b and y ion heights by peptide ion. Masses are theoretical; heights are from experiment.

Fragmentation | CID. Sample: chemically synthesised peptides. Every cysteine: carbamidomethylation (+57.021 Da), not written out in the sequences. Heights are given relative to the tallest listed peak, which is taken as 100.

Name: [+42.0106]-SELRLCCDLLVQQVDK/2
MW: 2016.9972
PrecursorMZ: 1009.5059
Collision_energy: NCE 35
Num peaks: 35
361.208 7 y3
372.177 1 b3
471.785 8 y8^2+
489.267 10 y4
528.278 10 b4
529.298 2 y9^2+
538.729 3 b8^2+
595.271 4 b9^2+
617.325 16 y5
641.362 7 b5
651.813 5 b10^2+
701.347 1 b11^2+
716.394 21 y6
765.376 1 b12^2+
801.392 13 b6
823.921 3 y13^2+
829.478 23 y7
878.940 5 b14^2+
880.463 68 y14^2+
936.453 4 b15^2+
942.562 47 y8
944.985 6 y15^2+
961.423 9 b7
1057.589 4 y9
1076.450 100 b8
1189.534 48 b9
1217.620 6 y10
1302.618 72 b10
1377.650 6 y11
1401.687 100 b11
1490.734 8 y12
1529.745 36 b12
1657.804 14 b13
1756.872 14 b14
1871.899 21 b15

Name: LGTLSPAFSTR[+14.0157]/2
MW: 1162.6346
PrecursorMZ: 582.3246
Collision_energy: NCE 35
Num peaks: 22
189.135 1 y1
272.160 7 b3
290.182 1 y2
298.164 1 y5^2+
346.690 3 y6^2+
377.214 6 y3
385.245 6 b4
390.206 3 y7^2+
472.277 15 b5
497.272 6 y9^2+
524.283 4 y4
525.783 3 y10^2+
569.329 1 b6
595.320 2 y5
640.366 1 b7
692.373 100 y6
779.405 55 y7
787.435 2 b8
892.489 8 y8
975.515 1 b10
993.536 1 y9
1050.558 1 y10

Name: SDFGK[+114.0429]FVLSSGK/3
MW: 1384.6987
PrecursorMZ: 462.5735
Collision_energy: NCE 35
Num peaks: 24
203.066 8 b2
204.134 2 y2
246.145 8 y5^2+
291.166 7 y3
295.679 5 y6^2+
325.151 5 b5^2+
350.135 5 b3
369.213 7 y7^2+
378.198 40 y4
398.685 14 b6^2+
407.156 2 b4
448.219 54 b7^2+
491.282 100 y5
504.761 27 b8^2+
518.793 10 y9^2+
548.277 4 b9^2+
590.351 13 y6
591.793 5 b10^2+
592.327 59 y10^2+
649.294 10 b5
649.841 5 y11^2+
737.419 4 y7
796.362 9 b6
895.431 6 b7

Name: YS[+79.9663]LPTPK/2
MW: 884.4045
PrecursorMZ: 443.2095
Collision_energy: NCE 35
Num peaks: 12
147.113 24 y1
221.637 2 y4^2+
244.166 72 y2
278.179 12 y5^2+
331.069 79 b2
345.213 21 y3
361.678 1 y6^2+
541.206 1 b4
555.350 100 y5
642.253 15 b5
722.348 46 y6
739.306 6 b6

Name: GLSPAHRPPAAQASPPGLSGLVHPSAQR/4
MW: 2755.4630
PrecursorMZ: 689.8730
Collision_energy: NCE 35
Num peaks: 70
240.470 1 b7^3+
258.145 2 b3
279.653 2 y5^2+
348.183 7 y6^2+
397.717 2 y7^2+
408.727 2 b8^2+
426.235 2 b5
440.246 2 y13^3+
454.259 2 y8^2+
461.247 3 y4
472.597 25 y14^3+
482.770 3 y9^2+
492.772 1 b10^2+
501.607 3 y15^3+
525.286 3 y16^3+
526.286 6 y10^2+
528.291 3 b11^2+
531.615 1 b17^3+
558.299 48 y5
563.294 5 b6
567.973 2 y17^3+
569.309 3 b18^3+
582.828 4 y11^2+
591.652 2 y18^3+
592.320 6 b12^2+
598.320 4 b19^3+
611.339 13 y12^2+
615.331 2 y19^3+
617.327 7 b20^3+
627.839 19 b13^2+
647.682 100 y20^3+
655.022 4 b21^3+
659.865 13 y13^2+
671.355 31 b14^2+
680.032 24 y21^3+
695.358 8 y6
708.391 64 y14^2+
719.395 10 b7
732.066 19 y22^3+
733.731 20 b23^3+
751.907 19 y15^2+
768.408 3 b16^2+
777.753 22 y23^3+
787.426 12 y16^2+
794.427 11 y7
795.092 7 b25^3+
796.918 8 b17^2+
801.432 13 y24^3+
816.448 1 b8
818.772 4 b26^3+
833.782 40 y25^3+
851.455 3 y17^2+
853.460 9 b18^2+
861.458 4 b27^3+
862.793 10 y26^3+
886.974 3 y18^2+
896.976 4 b19^2+
900.488 2 y27^3+
907.511 2 y8
913.500 1 b9
922.492 1 y19^2+
925.487 25 b20^2+
964.532 4 y9
982.029 16 b21^2+
984.537 2 b10
1031.563 24 b22^2+
1051.564 4 y10
1055.574 2 b11
1341.702 2 b14
1415.775 1 y14

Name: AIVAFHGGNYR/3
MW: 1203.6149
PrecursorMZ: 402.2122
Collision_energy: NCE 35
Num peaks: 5
185.128 9 b2
284.197 2 b3
425.701 3 y7^2+
461.220 11 y8^2+
510.754 100 y9^2+

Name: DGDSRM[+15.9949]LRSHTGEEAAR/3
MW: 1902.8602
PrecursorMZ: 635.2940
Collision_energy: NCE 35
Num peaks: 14
317.193 3 y3
446.236 3 y4
557.273 3 y10^2+
575.278 26 y5
586.267 4 b10^2+
613.815 100 y11^2+
729.823 4 b13^2+
733.348 3 y7
794.344 5 b14^2+
829.863 1 b15^2+
865.382 7 b16^2+
866.413 3 y15^2+
870.406 1 y8
957.438 1 y9

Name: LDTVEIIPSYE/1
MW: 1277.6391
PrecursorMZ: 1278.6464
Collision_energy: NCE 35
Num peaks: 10
495.209 30 y4
558.277 10 b5
608.293 18 y5
671.361 45 b6
721.377 5 y6
784.445 100 b7
850.419 2 y7
881.498 3 b8
968.530 5 b9
1131.593 46 b10